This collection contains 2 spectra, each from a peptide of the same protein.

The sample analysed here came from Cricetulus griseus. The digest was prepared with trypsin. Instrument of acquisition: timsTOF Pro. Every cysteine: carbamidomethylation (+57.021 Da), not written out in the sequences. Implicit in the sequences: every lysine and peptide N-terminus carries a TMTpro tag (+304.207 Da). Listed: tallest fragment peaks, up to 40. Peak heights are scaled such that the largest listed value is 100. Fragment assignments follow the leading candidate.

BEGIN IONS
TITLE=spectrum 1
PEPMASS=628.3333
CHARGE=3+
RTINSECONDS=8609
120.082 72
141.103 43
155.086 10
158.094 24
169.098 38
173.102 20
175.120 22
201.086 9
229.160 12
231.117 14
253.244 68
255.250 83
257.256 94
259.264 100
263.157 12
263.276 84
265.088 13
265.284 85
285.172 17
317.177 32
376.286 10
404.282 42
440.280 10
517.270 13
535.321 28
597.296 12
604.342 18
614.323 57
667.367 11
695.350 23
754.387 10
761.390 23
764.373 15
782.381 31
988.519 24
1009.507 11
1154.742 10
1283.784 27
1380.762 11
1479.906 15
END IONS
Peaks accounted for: [(120.082, "F immonium"), (158.094, "y1-NH3"), (175.120, "y1"), (376.286, "a1"), (404.282, "b1"), (517.270, "y5"), (535.321, "b2"), (597.296, "y6-NH3"), (614.323, "y6"), (695.350, "b3"), (754.387, "a4"), (761.390, "y7"), (764.373, "b4-H2O"), (782.381, "b4"), (988.519, "y10"), (1009.507, "b7")]
Potential peptides:
- VMCSLGGLFPAAEAR: 99%

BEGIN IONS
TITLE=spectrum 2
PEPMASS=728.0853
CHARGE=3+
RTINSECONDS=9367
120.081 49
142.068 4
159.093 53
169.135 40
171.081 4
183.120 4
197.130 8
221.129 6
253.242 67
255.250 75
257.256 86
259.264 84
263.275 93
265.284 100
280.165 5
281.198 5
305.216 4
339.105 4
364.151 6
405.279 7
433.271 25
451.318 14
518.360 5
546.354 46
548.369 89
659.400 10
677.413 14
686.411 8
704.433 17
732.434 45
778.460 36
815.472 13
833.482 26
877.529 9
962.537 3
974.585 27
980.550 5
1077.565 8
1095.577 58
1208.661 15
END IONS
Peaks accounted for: [(120.081, "F immonium"), (159.093, "W immonium"), (305.216, "intact tag"), (364.151, "internal TFD"), (405.279, "a1"), (433.271, "b1"), (451.318, "y1"), (518.360, "a2"), (546.354, "b2"), (548.369, "y2"), (659.400, "y3-H2O"), (677.413, "y3"), (704.433, "a3"), (732.434, "b3"), (778.460, "y4"), (815.472, "b4-H2O"), (833.482, "b4"), (877.529, "y5"), (962.537, "b5-H2O"), (974.585, "y6"), (980.550, "b5"), (1077.565, "b6-H2O"), (1095.577, "b6"), (1208.661, "b7")]
Potential peptides:
- QLWTFDLPVTEPK: 99%

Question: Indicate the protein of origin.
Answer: Intercellular adhesion molecule 1 (ICAM1, Q9ERF7).

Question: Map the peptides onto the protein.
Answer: QLWTFDLPVTEPK (210-222), VMCSLGGLFPAAEAR (237-251).

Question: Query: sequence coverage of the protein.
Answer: Residue count: 28 covered of 527 total (5%).